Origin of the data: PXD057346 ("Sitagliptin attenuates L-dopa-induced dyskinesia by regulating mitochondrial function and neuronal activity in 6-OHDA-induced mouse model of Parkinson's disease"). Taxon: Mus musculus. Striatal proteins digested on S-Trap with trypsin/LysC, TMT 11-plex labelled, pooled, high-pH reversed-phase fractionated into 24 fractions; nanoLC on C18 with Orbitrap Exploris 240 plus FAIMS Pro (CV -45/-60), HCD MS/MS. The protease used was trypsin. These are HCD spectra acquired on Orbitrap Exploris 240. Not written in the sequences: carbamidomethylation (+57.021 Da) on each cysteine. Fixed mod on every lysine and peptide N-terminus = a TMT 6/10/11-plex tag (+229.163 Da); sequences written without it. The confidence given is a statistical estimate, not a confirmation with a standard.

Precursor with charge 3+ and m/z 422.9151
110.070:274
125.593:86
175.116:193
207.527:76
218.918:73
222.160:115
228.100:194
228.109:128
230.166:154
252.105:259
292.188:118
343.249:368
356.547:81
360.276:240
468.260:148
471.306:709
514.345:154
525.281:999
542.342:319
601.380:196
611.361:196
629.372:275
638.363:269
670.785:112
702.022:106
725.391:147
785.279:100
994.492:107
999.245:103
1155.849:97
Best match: IQASLGGHVR (99%)
Molecular formula: C52[13C]4H96N17[15N]O15
Error: -13.6 ppm
Explained intensity: 73%
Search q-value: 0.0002
Species: Mus musculus
Observed mass: 1265.723 Da
Residues the ladder does not order: G7-V9
Matched peaks:
175.116	y1
468.260	y4
525.281	y5
638.363	y6
725.391	y7
343.249	b1
471.306	b2
542.342	b3
629.372	b4
611.361	b4-H2O
514.345	a3
601.380	a4
252.105	int(GGH)
110.070	imm H
230.166	intact tag